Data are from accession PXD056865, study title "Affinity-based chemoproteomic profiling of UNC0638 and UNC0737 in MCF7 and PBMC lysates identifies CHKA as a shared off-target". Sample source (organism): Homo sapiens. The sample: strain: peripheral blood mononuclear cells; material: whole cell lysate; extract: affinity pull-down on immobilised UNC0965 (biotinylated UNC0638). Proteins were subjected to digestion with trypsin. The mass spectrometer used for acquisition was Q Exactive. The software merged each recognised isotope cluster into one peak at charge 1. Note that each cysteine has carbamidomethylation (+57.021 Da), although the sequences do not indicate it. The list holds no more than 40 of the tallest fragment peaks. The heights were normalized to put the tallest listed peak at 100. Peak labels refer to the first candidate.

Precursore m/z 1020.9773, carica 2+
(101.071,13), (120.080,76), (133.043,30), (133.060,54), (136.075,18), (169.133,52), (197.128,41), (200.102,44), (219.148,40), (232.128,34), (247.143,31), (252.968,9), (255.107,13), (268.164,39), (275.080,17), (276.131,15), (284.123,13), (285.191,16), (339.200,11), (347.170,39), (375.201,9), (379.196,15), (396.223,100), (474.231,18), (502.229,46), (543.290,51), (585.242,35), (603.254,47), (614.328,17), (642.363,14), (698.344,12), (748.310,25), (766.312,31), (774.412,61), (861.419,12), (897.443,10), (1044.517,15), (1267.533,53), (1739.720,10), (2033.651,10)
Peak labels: 133.060 y1 +N, 232.128 y2 +V, 379.196 y3 +F, 774.412 y7, 275.080 b3 +GGC, 603.254 b7, 766.312 b8 +Y, 1267.533 b13, 585.242 b7-H2O, 748.310 b8-H2O, 268.164 internal APV, 284.123 internal PDA, 339.200 internal APVA, 347.170 internal AQF, 375.201 internal QFV, 396.223 internal PVAQ, 502.229 internal PDAFA, 543.290 internal PVAQF, 101.071 Imm-Q, 120.080 Imm-F, 133.043 Imm-C(cam), 136.075 Imm-Y
Candidate peptides:
- GGCASGLYPDAFAPVAQFVN [probable]
Modified residues: only the fixed ones
Elemental formula: C92H133N23O28S
Mass error: -0.5 ppm
Backbone bonds with an ion: 7 of 19
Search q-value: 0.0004
Protein's organism: Homo sapiens
Observed mass: 2039.940 Da
Termini: one end was not made by the enzyme
Stretches of unproven order: G1-C3, A4-L7, P9-A13, P14-Q17